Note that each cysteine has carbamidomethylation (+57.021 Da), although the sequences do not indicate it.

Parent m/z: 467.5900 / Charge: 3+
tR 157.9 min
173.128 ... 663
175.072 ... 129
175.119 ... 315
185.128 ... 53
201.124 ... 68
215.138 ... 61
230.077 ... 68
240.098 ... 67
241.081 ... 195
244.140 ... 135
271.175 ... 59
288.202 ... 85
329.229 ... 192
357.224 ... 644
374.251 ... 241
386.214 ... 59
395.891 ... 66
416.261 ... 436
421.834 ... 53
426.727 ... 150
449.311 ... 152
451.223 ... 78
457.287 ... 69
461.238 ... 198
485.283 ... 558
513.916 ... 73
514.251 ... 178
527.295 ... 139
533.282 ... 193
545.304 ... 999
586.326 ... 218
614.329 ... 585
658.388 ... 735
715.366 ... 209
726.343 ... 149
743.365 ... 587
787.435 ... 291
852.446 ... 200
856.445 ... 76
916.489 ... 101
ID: RSIQEELQ(+0.98)QLR (very high)
PTMs: deamidation on Q8
Molecular formula: C58H101N19O21
Share of listed intensity explained: 73%
Bonds covered: 9 of 10
From protein: Plectin (PLEC, Q15149)
Taxon: Homo sapiens
Observed mass: 1399.748 Da
Annotation:
173.128 ... 663 internal SI-28
175.072 ... 129 n/a
175.119 ... 315 y1
185.128 ... 53 n/a
201.124 ... 68 internal SI
215.138 ... 61 n/a
230.077 ... 68 n/a
240.098 ... 67 n/a
241.081 ... 195 n/a
244.140 ... 135 b2
271.175 ... 59 y2-17
288.202 ... 85 y2
329.229 ... 192 a3
357.224 ... 644 b3
374.251 ... 241 n/a
386.214 ... 59 n/a
395.891 ... 66 n/a
416.261 ... 436 y3
421.834 ... 53 n/a
426.727 ... 150 n/a
449.311 ... 152 n/a
451.223 ... 78 n/a
457.287 ... 69 a4
461.238 ... 198 n/a
485.283 ... 558 b4
513.916 ... 73 n/a
514.251 ... 178 y8-17^2+
527.295 ... 139 y4-18
533.282 ... 193 n/a
545.304 ... 999 y4
586.326 ... 218 n/a
614.329 ... 585 b5
658.388 ... 735 y5
715.366 ... 209 n/a
726.343 ... 149 b6-17
743.365 ... 587 b6
787.435 ... 291 y6
852.446 ... 200 n/a
856.445 ... 76 b7
916.489 ... 101 n/a

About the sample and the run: The origin of the sample is Homo sapiens. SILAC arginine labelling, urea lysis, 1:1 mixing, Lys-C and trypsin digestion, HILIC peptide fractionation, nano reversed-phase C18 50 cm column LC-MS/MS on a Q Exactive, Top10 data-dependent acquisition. Experimental condition: strain: U2OS; material: whole cell lysate; method: SILAC (light vs heavy arginine), Q Exactive Top10 DDA. enzyme=trypsin. Acquired with HCD fragmentation.